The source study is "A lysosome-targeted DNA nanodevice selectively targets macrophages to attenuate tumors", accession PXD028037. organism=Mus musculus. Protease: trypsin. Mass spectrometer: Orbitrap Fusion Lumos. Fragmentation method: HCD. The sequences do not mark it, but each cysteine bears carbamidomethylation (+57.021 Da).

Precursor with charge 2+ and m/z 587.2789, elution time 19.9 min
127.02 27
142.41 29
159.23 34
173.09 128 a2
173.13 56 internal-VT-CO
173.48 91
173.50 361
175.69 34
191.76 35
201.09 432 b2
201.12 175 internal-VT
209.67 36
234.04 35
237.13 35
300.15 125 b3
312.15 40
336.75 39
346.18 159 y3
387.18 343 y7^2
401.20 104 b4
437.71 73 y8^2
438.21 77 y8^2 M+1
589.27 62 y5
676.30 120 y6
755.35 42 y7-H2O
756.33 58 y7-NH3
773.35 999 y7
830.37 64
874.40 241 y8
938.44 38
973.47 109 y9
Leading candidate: AEVTPSQDGNR - 99%
Molecular formula: C46H76N16O20